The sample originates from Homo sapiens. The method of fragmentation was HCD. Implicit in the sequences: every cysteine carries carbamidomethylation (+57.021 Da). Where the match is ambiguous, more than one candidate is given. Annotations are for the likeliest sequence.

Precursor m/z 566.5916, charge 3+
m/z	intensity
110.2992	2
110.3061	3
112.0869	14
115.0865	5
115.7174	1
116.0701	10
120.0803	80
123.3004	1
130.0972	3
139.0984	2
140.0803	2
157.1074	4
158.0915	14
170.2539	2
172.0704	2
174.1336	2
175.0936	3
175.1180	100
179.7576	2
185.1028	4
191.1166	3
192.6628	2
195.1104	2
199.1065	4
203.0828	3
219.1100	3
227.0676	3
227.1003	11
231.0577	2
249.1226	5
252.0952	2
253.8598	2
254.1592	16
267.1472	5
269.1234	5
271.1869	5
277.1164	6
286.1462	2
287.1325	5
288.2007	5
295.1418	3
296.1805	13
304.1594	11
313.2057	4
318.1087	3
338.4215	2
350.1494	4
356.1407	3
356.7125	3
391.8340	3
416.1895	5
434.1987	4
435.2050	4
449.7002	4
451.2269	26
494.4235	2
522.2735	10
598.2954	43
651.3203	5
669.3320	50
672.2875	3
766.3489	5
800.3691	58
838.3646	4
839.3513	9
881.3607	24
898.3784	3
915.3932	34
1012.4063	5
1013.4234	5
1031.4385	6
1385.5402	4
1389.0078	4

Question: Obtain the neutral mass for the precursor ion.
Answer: Taking the proton mass 1.00728 off the m/z and then multiplying by 3 gives 1696.753 Da.

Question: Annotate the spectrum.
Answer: {"y1": 175.1180, "y2": 304.1594, "y3": 451.2269, "y4": 598.2954, "y5": 669.3320, "y6": 800.3691, "y7": 915.3932, "b2": 313.2057, "b2++": 157.1074, "b7++": 449.7002, "y1-NH3": 158.0915, "y2-H2O": 286.1462, "y2-NH3": 287.1325, "y3-NH3": 434.1987, "y7-NH3": 898.3784, "b2-NH3": 296.1805, "b4-NH3": 522.2735, "b5-NH3": 651.3203, "b6-NH3": 766.3489, "b7-NH3": 881.3607, "b8-NH3": 1012.4063, "int. AF-CO": 191.1166, "int. PE-CO": 199.1065, "int. MA": 203.0828, "int. AF": 219.1100, "int. PE": 227.1003, "int. DD": 231.0577, "int. FE-CO": 249.1226, "int. RP": 254.1592, "int. FF-CO": 267.1472, "int. FE": 277.1164, "int. FF": 295.1418, "int. DMA": 318.1087, "int. MAF": 350.1494, "int. PEE": 356.1407, "imm. R-NH3": 112.0869, "imm. F": 120.0803}

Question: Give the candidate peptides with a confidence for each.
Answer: RRPEEDDMAFFER
Confidence: firm, 99%
Not ruled out: none